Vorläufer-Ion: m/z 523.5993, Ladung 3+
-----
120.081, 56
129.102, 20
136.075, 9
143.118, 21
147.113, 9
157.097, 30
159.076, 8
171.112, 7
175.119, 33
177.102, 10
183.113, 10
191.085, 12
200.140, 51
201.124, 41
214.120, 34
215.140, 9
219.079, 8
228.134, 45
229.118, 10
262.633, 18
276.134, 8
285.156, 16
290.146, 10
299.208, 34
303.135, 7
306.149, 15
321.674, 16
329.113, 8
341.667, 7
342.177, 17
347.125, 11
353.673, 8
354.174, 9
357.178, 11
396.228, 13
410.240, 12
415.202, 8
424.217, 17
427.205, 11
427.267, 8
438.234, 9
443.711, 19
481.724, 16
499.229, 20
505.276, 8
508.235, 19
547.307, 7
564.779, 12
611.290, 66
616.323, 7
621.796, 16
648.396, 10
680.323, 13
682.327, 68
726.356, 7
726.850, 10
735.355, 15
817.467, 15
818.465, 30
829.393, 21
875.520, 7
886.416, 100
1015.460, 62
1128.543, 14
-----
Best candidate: VGGLNLEGFASPHDR
Posterior probability: 99%
Error: +1.1 ppm
Share of listed intensity explained: 71%
Backbone bonds with an ion: 14 of 14
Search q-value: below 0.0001
Order not shown by the fragments: none
Marked peaks:
-----
120.081, 56 "imm(F)"
129.102, 20 "a2"
136.075, 9 "?"
143.118, 21 "internal GL-CO"
147.113, 9 "?"
157.097, 30 "b2"
159.076, 8 "internal AS"
171.112, 7 "internal GL"
175.119, 33 "y1"
177.102, 10 "?"
183.113, 10 "?"
191.085, 12 "?"
200.140, 51 "internal LN-CO"
201.124, 41 "?"
214.120, 34 "b3"
215.140, 9 "?"
219.079, 8 "?"
228.134, 45 "internal LN"
229.118, 10 "?"
262.633, 18 "y4^2"
276.134, 8 "internal GFA"
285.156, 16 "internal GLN"
290.146, 10 "y2"
299.208, 34 "?"
303.135, 7 "?"
306.149, 15 "y5^2"
321.674, 16 "?"
329.113, 8 "?"
341.667, 7 "y6^2"
342.177, 17 "internal GGLN"
347.125, 11 "?"
353.673, 8 "?"
354.174, 9 "?"
357.178, 11 "internal NLE"
396.228, 13 "?"
410.240, 12 "?"
415.202, 8 "y7^2"
424.217, 17 "b5-NH3"
427.205, 11 "y3"
427.267, 8 "?"
438.234, 9 "?"
443.711, 19 "y8^2"
481.724, 16 "?"
499.229, 20 "y9-H2O^2"
505.276, 8 "?"
508.235, 19 "y9^2"
547.307, 7 "?"
564.779, 12 "y10^2"
611.290, 66 "y5"
616.323, 7 "?"
621.796, 16 "y11^2"
648.396, 10 "?"
680.323, 13 "?"
682.327, 68 "y6"
726.356, 7 "y14-H2O^2"
726.850, 10 "y14-NH3^2"
735.355, 15 "y14^2"
817.467, 15 "?"
818.465, 30 "?"
829.393, 21 "y7"
875.520, 7 "?"
886.416, 100 "y8"
1015.460, 62 "y9"
1128.543, 14 "y10"
-----

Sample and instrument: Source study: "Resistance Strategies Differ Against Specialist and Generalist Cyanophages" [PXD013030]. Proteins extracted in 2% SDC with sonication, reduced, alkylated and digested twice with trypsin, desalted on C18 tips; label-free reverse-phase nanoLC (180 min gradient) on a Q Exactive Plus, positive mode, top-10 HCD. Experimental condition: organism: Synechococcus; treatment: cyanophage infection. Proteins were proteolysed with trypsin. Acquired with HCD fragmentation.